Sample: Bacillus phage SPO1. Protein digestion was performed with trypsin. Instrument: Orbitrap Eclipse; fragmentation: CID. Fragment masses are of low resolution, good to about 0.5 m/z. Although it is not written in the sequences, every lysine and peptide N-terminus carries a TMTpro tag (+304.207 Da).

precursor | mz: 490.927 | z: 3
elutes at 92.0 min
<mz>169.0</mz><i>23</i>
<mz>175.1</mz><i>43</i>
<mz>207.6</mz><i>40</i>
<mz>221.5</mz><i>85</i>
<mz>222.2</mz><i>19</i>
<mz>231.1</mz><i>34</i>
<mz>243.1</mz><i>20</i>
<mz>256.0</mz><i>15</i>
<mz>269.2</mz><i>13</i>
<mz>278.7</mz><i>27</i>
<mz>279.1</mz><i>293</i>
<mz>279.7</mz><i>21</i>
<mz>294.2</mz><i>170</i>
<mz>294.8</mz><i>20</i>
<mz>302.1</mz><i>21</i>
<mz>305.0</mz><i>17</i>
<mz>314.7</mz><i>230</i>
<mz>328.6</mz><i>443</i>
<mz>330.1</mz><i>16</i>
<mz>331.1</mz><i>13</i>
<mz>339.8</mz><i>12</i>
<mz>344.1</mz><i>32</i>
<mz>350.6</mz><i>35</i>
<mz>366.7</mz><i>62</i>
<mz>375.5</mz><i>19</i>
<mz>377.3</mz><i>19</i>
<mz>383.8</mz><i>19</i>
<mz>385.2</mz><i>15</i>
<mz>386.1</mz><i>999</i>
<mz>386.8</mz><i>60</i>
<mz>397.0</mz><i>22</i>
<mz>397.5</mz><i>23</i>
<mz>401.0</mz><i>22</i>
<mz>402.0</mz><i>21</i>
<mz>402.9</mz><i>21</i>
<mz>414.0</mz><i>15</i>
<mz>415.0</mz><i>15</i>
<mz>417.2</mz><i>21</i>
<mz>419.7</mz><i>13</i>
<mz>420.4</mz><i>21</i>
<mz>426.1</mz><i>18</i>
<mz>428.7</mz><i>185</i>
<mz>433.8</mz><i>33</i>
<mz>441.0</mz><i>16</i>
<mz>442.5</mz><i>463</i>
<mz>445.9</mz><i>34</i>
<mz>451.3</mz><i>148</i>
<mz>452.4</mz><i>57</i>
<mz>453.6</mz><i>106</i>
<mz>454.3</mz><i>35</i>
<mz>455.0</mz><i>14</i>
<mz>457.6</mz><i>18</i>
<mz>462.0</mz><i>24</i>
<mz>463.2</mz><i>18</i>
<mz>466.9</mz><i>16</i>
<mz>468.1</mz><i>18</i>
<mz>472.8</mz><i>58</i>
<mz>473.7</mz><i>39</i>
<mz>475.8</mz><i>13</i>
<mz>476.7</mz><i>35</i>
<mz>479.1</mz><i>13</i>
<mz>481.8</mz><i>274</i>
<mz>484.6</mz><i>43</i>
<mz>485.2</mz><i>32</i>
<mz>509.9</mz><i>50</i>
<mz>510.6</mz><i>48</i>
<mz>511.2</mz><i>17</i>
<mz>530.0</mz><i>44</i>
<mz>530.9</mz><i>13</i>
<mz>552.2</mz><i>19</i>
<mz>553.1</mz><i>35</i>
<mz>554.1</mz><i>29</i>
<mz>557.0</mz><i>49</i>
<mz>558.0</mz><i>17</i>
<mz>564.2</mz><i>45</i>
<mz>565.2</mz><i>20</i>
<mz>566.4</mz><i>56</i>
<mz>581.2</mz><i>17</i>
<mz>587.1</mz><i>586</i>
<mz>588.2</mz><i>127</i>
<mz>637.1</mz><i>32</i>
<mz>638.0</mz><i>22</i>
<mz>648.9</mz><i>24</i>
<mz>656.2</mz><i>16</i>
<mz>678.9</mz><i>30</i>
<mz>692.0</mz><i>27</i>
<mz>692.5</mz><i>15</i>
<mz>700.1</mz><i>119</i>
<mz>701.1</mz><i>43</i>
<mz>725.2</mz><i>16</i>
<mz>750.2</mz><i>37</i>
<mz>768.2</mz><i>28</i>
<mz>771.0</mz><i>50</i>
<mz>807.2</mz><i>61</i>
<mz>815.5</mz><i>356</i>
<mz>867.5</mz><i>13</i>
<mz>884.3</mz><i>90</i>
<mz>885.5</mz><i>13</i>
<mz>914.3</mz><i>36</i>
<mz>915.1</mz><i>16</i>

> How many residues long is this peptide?
The peptide is 9 residues long.

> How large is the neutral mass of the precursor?
1469.759 Da [(m/z − 1.00728) × 3].

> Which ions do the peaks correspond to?
y1 at 175.1, b1²⁺ at 221.5, b2²⁺ at 279.1, y4²⁺ at 294.2, b3²⁺ at 328.6, y5²⁺ at 350.6, b4²⁺ at 386.1, b5²⁺ at 442.5, b2 at 557.0, b2+i at 558.0, y4 at 587.1, y4+i at 588.2, y5 at 700.1, y5+i at 701.1, b4 at 771.0, b5 at 884.3, b5+i at 885.5, y7 at 914.3, y7+i at 915.1

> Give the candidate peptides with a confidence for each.
HDVDLPWER (confidence 0.95)

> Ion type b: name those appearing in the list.
b1, b2, b3, b4 and b5.

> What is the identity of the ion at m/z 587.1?
The peak at m/z 587.1 belongs to y4, i.e. the last 4 residues (PWER), charge 1+.